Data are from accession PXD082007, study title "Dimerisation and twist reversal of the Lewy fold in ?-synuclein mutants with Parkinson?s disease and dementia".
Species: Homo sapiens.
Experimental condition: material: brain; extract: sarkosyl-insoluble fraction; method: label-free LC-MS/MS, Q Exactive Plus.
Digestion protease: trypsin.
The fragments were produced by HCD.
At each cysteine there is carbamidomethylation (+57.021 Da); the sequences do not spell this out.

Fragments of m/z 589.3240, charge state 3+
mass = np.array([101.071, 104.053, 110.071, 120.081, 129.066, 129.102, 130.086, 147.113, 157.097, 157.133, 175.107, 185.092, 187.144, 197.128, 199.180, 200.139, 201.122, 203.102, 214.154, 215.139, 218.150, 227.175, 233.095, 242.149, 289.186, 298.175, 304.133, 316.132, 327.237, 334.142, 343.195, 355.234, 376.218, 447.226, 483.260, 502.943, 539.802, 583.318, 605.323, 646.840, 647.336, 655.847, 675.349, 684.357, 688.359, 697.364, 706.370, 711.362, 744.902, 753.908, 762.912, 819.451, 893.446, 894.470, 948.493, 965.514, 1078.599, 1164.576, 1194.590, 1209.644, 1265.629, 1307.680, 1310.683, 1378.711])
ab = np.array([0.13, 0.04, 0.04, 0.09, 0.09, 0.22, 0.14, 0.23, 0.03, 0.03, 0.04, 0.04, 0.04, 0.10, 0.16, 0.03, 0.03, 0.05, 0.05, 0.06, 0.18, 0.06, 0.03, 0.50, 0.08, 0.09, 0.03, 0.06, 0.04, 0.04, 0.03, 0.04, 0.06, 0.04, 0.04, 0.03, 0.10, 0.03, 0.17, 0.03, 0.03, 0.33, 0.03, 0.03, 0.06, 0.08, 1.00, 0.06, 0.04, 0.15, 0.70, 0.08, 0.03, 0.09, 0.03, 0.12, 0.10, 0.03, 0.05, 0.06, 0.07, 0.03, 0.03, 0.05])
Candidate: GAILTTMLATRNFSAAK (99%)
Molecular formula: C77H132N22O23S
Matched intensity: 88%
Bond coverage: 12 of 16
Precursor neutral mass: 1764.950 Da
Order not fixed by the main ion series: G1-A2, T10-F13
Peak assignments: 147.113 -> y1 +K | 218.150 -> y2 +A | 289.186 -> y3 +A | 376.218 -> y4 +S | 894.470 -> y8 | 965.514 -> y9 +A | 483.260 -> y9++ | 1078.599 -> y10 +L | 539.802 -> y10++ | 1209.644 -> y11 +M | 605.323 -> y11++ | 1310.683 -> y12 +T | 655.847 -> y12++ | 706.370 -> y13++ +T | 762.912 -> y14++ +L | 819.451 -> y15++ +I | 129.066 -> b2 +GA | 242.149 -> b3 +I | 355.234 -> b4 +L | 129.102 -> y1-H2O | 130.086 -> y1-NH3 | 200.139 -> y2-H2O | 201.122 -> y2-NH3 | 948.493 -> y9-NH3 | 646.840 -> y12-H2O++ | 647.336 -> y12-NH3++ | 697.364 -> y13-H2O++ | 753.908 -> y14-H2O++ | 101.071 -> a2 | 214.154 -> a3 | 327.237 -> a4 | 583.318 -> precursor-H2O+++ | 175.107 -> internal TT-CO | 185.092 -> internal TT-H2O | 187.144 -> internal LT-CO | 197.128 -> internal LT-H2O | 199.180 -> internal IL-CO | 203.102 -> internal TT | 215.139 -> internal LT | 227.175 -> internal IL | 233.095 -> internal TM | 316.132 -> internal TTM-H2O | 334.142 -> internal TTM | 447.226 -> internal LTTM | 104.053 -> Imm-M | 120.081 -> Imm-F